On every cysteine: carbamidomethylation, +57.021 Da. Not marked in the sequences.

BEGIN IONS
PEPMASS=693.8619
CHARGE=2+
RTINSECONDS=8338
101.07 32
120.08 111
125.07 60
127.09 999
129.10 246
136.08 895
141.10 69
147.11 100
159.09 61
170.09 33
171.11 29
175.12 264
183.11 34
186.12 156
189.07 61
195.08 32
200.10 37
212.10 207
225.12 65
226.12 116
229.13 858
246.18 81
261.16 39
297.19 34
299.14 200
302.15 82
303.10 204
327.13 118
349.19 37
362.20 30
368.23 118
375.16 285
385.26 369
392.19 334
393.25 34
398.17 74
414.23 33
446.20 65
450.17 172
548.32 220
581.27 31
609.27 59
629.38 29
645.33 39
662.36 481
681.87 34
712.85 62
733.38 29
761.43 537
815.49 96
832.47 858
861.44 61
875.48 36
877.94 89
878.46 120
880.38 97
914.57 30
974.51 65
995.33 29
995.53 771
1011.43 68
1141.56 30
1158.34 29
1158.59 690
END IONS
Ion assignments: {"175.12": "y1+ +R", "385.26": "y3+ +PL", "548.32": "y4+ +Y", "662.36": "y5+ +N", "761.43": "y6+ +V", "832.47": "y7+ +A", "995.53": "y8+ +Y", "1158.59": "y9+ +Y", "229.13": "b2+ +(+43.01)-GK", "392.19": "b3+ +Y", "368.23": "y3-NH3+", "645.33": "y5-NH3+", "1141.56": "y9-NH3+", "212.10": "b2-NH3+", "375.16": "b3-NH3+", "609.27": "b5-NH3+", "171.11": "int AV", "299.14": "int YY-CO", "327.13": "int YY", "398.17": "int YYA", "136.08": "Y immonium"}
Possible identities:
#1 (+43.01)-GKYYAVNYPLR (very high, 99%)
Formula: C65H95N17O17; Monoisotopic mass: 1385.7092 Da; Source protein: Histone deacetylase 1 (HDAC1, Q13547); Neutral mass: 1385.709 Da

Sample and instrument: The sample derives from Homo sapiens. Sample conditions: strain: LoVo. The peptides come from proteins digested with trypsin. Frag. method: HCD.